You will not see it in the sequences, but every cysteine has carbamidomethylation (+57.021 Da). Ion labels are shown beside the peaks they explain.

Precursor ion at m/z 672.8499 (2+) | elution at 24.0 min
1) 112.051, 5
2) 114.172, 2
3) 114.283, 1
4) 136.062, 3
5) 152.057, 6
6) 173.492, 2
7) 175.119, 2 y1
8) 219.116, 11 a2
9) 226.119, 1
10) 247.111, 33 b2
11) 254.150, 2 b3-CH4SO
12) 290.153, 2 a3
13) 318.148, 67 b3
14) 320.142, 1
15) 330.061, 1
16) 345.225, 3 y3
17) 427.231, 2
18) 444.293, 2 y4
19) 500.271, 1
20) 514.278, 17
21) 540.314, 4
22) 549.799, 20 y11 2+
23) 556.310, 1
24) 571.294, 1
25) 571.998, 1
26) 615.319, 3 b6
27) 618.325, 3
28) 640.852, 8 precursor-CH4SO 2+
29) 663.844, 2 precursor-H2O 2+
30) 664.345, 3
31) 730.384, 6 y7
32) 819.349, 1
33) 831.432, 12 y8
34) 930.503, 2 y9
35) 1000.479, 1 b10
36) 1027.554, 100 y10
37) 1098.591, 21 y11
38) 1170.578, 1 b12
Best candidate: M(+15.99)VAPVTGNDVGIR
Confidence: high, 99%
Elemental formula: C56H97N17O19S | Cleavages seen: 8 of 12 | Protein match: Syntenin-1 (SDCBP, O00560) | Protein positions: 92-104 | Observed mass: 1343.685 Da | Peptide ends: one end was not made by the enzyme

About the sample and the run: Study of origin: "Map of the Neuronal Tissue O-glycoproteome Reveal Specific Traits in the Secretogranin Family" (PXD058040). Sample from Homo sapiens. Conditions of this sample: strain: SH-SY5Y; material: conditioned culture medium (secretome); genotype: wild type; medium: serum-free RPMI. Digested with trypsin. Fragmentation: HCD; instrument: Orbitrap Fusion.